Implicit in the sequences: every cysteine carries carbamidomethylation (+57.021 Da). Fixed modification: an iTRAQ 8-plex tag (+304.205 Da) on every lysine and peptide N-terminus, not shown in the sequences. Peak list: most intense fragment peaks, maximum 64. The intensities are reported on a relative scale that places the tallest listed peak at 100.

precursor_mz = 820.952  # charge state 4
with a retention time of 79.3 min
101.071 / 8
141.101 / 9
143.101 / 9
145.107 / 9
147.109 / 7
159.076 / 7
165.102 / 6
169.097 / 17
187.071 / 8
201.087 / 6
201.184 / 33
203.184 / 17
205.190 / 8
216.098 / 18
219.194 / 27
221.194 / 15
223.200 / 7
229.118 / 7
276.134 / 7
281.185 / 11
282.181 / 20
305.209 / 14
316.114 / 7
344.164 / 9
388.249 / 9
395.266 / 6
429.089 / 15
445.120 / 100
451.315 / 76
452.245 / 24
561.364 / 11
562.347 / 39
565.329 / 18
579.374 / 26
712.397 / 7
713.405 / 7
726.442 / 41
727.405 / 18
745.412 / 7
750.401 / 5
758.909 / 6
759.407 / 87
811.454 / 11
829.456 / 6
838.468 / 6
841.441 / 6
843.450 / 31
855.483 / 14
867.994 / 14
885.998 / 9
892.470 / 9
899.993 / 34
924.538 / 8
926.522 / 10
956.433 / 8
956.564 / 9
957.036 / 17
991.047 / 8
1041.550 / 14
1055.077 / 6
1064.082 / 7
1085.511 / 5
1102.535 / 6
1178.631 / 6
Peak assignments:
ion	m/z
y1	451.315
y2	579.374
y3	726.442
y4	855.483
y5	926.522
y6	1041.550
b1	452.245
b2	565.329
b3	712.397
b4	841.441
b6	1085.511
b7(2+)	759.407
b9(2+)	843.450
b10(2+)	899.993
b13(2+)	1064.082
y2-H2O	561.364
y2-NH3	562.347
b5-CH4SO	892.470
b7-H2O(2+)	750.401
b12-H2O(2+)	991.047
b13-H2O(2+)	1055.077
internal PA-CO	141.101
internal DA-CO	159.076
internal PA	169.097
internal DA	187.071
internal AE	201.087
internal SQ	216.098
internal ID	229.118
internal FQ	276.134
internal PAL	282.181
internal DAE	316.114
internal PALL	395.266
imm(Q)	101.071
tag ion	305.209
Peptide: M[+15.9949]IFEDEKPALLSQIDAEFQK, 99%
PTMs: oxidation on M1
Explained intensity: 59%
Bond coverage: 15 of 19
Observed mass: 3279.779 Da

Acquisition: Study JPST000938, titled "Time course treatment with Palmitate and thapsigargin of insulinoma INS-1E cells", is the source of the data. organism=Rattus rattus. Sample conditions: material: INS-1E insulinoma cells; strain: INS-1E. Proteins were cut into peptides with trypsin. These are HCD spectra acquired on LTQ Orbitrap Velos.